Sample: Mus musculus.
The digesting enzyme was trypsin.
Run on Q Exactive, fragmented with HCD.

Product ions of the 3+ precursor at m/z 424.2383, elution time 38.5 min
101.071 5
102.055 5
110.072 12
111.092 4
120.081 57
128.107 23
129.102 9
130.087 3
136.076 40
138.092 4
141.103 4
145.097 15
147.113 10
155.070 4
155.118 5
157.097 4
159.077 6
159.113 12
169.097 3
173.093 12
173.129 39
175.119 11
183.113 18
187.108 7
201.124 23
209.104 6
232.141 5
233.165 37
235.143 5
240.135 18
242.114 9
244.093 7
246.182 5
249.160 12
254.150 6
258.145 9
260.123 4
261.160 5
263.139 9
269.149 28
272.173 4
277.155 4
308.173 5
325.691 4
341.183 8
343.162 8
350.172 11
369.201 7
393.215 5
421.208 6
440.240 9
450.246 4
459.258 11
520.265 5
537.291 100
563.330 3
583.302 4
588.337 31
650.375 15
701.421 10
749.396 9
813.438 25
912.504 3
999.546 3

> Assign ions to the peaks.
175.119 (y1 +R); 232.141 (y2 +G); 369.201 (y3 +H); 440.240 (y4 +A); 537.291 (y5 +P); 269.149 (y5++); 650.375 (y6 +I); 325.691 (y6++); 813.438 (y7 +Y); 912.504 (y8 +V); 999.546 (y9 +S); 201.124 (b2 +VT); 520.265 (y5-NH3); 183.113 (b2-H2O); 254.150 (b3-H2O); 341.183 (b4-H2O); 173.129 (a2); 141.103 (int. PA-CO); 145.097 (int. TA-CO); 159.077 (int. AS); 159.113 (int. SV-CO); 169.097 (int. PA); 173.093 (int. TA); 187.108 (int. SV); 209.104 (int. AH); 235.143 (int. VY-CO); 240.135 (int. ASV-H2O); 242.114 (int. TAS-H2O); 249.160 (int. YI-CO); 258.145 (int. ASV); 260.123 (int. TAS); 263.139 (int. VY); 277.155 (int. YI); 350.172 (int. SVY); 421.208 (int. ASVY); 110.072 (imm H); 136.076 (imm Y)

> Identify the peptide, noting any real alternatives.
VTASVYIPAHGR, firm, 99%

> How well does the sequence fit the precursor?
The calculated m/z equals 424.2349; accordingly, the error equals +7.9 ppm.